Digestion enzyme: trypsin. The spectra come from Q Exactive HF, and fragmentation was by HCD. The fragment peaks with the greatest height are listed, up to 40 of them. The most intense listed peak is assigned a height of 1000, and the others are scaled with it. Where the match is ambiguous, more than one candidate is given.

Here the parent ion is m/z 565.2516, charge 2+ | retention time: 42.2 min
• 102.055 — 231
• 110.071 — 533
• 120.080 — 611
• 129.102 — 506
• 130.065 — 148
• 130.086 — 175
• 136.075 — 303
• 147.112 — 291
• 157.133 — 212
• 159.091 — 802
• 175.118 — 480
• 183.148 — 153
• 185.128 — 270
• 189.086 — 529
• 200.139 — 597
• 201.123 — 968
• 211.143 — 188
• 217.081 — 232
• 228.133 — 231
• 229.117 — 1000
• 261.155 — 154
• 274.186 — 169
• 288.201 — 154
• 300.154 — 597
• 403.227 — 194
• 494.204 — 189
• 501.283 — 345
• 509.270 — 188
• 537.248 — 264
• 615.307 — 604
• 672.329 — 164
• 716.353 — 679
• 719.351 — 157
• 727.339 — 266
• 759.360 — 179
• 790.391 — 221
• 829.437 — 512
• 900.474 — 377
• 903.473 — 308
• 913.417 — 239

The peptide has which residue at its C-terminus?
K = lysine.

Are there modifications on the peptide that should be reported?
No modification to report.

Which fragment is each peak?
147.112 [y1], 261.155 [y2], 509.270 [y4], 727.339 [y6], 913.417 [y7], 217.081 [b2], 129.102 [y1-H2O], 130.086 [y1-NH3], 189.086 [a2], 494.204 [MTFN internal], 102.055 [imm E], 120.080 [imm F], 159.091 [imm W]

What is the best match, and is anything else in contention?
SEWSMTFNK 0.99

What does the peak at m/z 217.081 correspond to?
That peak, m/z 217.081, is b2: the first 2 residues (SE), charge 1+.

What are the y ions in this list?
y1, y2, y4, y6 and y7.